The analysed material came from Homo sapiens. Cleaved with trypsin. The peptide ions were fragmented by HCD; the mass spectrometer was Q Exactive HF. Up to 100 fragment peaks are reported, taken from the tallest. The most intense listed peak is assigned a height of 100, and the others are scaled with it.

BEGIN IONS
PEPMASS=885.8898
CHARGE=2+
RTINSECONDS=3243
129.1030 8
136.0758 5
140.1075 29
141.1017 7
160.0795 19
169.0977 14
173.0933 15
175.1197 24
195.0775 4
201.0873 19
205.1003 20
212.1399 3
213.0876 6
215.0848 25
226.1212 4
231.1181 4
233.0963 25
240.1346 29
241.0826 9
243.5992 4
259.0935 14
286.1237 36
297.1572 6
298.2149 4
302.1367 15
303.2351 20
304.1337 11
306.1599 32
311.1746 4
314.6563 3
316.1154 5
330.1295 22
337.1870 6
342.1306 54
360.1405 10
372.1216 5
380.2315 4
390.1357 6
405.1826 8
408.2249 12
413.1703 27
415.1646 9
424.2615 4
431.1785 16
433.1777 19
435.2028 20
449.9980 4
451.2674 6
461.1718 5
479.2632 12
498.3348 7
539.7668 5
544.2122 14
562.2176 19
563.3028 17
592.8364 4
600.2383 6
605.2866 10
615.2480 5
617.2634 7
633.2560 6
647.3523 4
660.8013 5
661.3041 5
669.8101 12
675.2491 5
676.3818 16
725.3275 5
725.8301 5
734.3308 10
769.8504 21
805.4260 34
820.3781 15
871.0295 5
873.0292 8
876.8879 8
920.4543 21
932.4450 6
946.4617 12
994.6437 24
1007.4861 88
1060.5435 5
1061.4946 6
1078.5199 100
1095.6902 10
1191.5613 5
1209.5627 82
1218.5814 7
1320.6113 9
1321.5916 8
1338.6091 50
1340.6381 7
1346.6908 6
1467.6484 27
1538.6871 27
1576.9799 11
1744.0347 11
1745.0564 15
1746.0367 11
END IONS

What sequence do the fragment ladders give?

The precursor has m/z 885.8898 and charge 2+, which gives a neutral mass of 1769.765 Da.

y series, C-terminal residue first, counted from water plus a proton (19.018):
y1 175.1197: +156.1019 = R
y2 306.1599: +131.0402 = M
y3 435.2028: +129.0429 = E
y4 563.3028: +128.1000 = K
y5 676.3818: +113.0790 = L/I
y6 805.4260: +129.0442 = E
y7 920.4543: +115.0283 = D
y8 1007.4861: +87.0318 = S
y9 1078.5199: +71.0338 = A
y10 1209.5627: +131.0428 = M
y11 1338.6091: +129.0464 = E
y12 1467.6484: +129.0393 = E
y13 1538.6871: +71.0387 = A
End of the y ladder to MH+: 232.09 = a mass that would fit M + T

For the b series, read from the N-terminus and start from a proton (1.007):
b2 233.0963: +232.0890 = a mass that would fit M + T
b3 304.1337: +71.0374 = A
b4 433.1777: +129.0440 = E
b5 562.2176: +129.0399 = E

The steps fix <gap 232.0890>AEEMASDELKEMR, where a mass stands for residues that they leave open. Each L may be isoleucine.

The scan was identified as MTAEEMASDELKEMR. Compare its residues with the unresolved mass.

232.0890 = MT (calculated 232.088)
Its calculated mass is 1769.763 Da, and the precursor gives 1769.765.

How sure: confident, 99%
Fragment ions: 1078.5199 (y9) | 1007.4861 (y8) | 1209.5627 (y10) | 1338.6091 (y11) | 286.1237 (b3-H2O) | 805.4260 (y6) | 306.1599 (y2) | 1467.6484 (y12) | 1538.6871 (y13) | 233.0963 (b2) | 215.0848 (b2-H2O) | 175.1197 (y1) | 330.1295 (int(AEE)) | 769.8504 (y13^2+) | 920.4543 (y7) | 435.2028 (y3) | 205.1003 (a2) | 201.0873 (int(AE)) | 433.1777 (b4) | 562.2176 (b5) | 563.3028 (y4) | 676.3818 (y5) | 431.1785 (int(TAEE)) | 302.1367 (int(TAE)) | 173.0933 (int(TA)) | 820.3781 (y14^2+) | 259.0935 (int(EE)) | 544.2122 (b5-H2O) | 669.8101 (y11^2+) | 304.1337 (b3) | 734.3308 (y12^2+) | 605.2866 (y10^2+) | 1320.6113 (y11-H2O) | 415.1646 (b4-H2O) | 241.0826 (int(EE-H2O)) | 1321.5916 (y11-NH3) | 405.1826 (a4) | 876.8879 (p-H2O^2+) | 1061.4946 (y9-NH3) | 390.1357 (int(EEM)) | 725.8301 (y12-H2O^2+ M+1) | 725.3275 (y12-H2O^2+) | 1191.5613 (y10-H2O) | 372.1216 (int(EEM-H2O)) | 661.3041 (y11-H2O^2+ M+1) | 539.7668 (y9^2+) | 675.2491 (b6-H2O) | 461.1718 (int(AEEM)) | 660.8013 (y11-H2O^2+)